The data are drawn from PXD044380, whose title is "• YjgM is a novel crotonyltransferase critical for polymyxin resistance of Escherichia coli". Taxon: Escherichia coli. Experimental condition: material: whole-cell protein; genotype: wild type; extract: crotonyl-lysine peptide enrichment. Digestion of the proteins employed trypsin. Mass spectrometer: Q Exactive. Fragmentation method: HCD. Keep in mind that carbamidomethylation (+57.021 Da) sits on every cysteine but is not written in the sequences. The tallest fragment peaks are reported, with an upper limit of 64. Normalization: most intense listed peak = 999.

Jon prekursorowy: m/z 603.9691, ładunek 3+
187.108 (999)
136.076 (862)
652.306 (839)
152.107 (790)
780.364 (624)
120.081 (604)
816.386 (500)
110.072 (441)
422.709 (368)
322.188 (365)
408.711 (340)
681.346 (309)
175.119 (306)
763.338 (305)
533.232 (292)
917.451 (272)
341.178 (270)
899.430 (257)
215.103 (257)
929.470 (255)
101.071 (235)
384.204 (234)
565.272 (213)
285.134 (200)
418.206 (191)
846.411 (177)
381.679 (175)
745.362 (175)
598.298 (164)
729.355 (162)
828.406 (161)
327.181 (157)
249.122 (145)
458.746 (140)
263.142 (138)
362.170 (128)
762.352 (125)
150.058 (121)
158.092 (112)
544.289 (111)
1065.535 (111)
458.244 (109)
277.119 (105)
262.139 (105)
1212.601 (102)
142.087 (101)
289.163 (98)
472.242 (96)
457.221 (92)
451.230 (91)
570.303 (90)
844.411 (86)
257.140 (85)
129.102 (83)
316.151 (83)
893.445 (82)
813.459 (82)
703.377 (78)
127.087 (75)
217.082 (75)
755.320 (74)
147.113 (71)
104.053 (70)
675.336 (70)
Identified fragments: y1 175.119, y2 322.188, y3 451.230, y4 565.272, y5 652.306, y6 780.364, y7 893.445, y9 1065.535, y10 1212.601, y11++ 675.336, b2 215.103, b3 362.170, b5 598.298, b6 745.362, b7 846.411, b8 917.451, y1-NH3 158.092, y6-H2O 762.352, y6-NH3 763.338, y6-H2O++ 381.679, b7-H2O 828.406, a2 187.108, a5 570.303, internal FT 249.122, internal HF-CO 257.140, internal EF 277.119, internal HF 285.134, internal FVH 384.204, internal HFTA 457.221, immonium Q 101.071, immonium H 110.072, immonium F 120.081
Call: DVFVHFTAIQSNEFR [almost certain]
Precursor mass error: +0.5 ppm | Backbone bonds with an ion: 13 of 14 | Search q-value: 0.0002 | Protein match: Cold shock-like protein CspG (cspG, P0A980) | Species: Escherichia coli | Measured neutral mass: 1808.885 Da | Order taken from the database: D1-V2